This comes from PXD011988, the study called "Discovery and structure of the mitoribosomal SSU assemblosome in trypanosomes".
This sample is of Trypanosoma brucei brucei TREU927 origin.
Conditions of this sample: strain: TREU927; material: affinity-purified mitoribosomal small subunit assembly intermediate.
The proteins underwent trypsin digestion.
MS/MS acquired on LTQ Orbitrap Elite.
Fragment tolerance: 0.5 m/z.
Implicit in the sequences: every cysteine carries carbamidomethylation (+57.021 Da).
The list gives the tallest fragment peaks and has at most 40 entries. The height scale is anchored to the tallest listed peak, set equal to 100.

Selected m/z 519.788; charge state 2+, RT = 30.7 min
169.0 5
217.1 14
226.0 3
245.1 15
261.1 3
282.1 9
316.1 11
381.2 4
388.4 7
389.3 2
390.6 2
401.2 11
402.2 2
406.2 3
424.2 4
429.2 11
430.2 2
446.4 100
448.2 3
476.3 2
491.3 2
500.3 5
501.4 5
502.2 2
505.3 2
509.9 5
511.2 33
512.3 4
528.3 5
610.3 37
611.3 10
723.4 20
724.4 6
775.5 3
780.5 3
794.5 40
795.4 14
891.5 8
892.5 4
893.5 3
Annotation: 261.1 = y2 | 424.2 = y3 | 511.2 = y4 | 610.3 = y5 | 723.4 = y6 | 794.5 = y7 | 891.5 = y8 | 446.4 = y8²⁺ | 245.1 = b2 | 316.1 = b3 | 429.2 = b4 | 528.3 = b5 | 892.5 = b8 | 406.2 = y3-H2O | 217.1 = a2 | 401.2 = a4 | 500.3 = a5 | 430.2 = b4 13C | 512.3 = y4 13C | 611.3 = y5 13C | 724.4 = y6 13C | 795.4 = y7 13C | 893.5 = b8 13C
Candidate: FPALVSYNK (very likely)
Modifications: none | Formula: C50H75N11O13 | Share of listed intensity explained: 85% | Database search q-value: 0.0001 | Protein's organism: Trypanosoma brucei | Neutral mass: 1037.561 Da | Order taken from the database: none